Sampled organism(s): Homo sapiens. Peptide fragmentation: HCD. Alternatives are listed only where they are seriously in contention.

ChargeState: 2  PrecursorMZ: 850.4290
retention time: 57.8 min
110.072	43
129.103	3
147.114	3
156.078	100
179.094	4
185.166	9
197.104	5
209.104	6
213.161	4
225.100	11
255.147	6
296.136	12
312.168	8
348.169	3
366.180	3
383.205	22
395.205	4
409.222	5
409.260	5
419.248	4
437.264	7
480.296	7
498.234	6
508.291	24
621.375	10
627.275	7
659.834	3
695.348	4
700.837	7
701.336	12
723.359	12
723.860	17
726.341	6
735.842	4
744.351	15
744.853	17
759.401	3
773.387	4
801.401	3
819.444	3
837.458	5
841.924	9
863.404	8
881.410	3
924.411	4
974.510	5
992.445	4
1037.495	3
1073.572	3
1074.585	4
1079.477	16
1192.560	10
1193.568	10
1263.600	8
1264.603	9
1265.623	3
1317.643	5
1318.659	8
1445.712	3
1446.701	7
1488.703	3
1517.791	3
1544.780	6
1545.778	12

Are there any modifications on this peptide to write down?
No modifications to list.

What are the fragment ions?
156.078 → y(1)
255.147 → y(2)
312.168 → y(3)
383.205 → y(4)
498.234 → y(5)
627.275 → y(6)
726.341 → y(7)
863.404 → y(8)
992.445 → y(9)
1079.477 → y(10)
1192.560 → y(11)
1263.600 → y(12)
700.837 → y(13)(2+)
744.351 → y(14)(2+)
213.161 → b(2)
508.291 → b(5)
621.375 → b(6)
837.458 → b(8)
974.510 → b(9)
1073.572 → b(10)
1317.643 → b(12)
1445.712 → b(14)
723.359 → b(14)(2+)
1544.780 → b(15)
819.444 → b(8)-H2O
185.166 → a(2)
480.296 → a(5)
197.104 → internal-SH-CO
209.104 → internal-HA
225.100 → internal-SH
296.136 → internal-SHA
348.169 → internal-EHV-H2O
366.180 → internal-EHV
409.222 → internal-ISHA
110.072 → imm H
701.336 → y(13)(2+)+i
723.860 → b(14)(2+)+i
744.853 → y(14)(2+)+i
1193.568 → y(11)+i
1264.603 → y(12)+i

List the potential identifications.
VISHAISEHVEDAGVH
Estimated confidence: very strong, 99%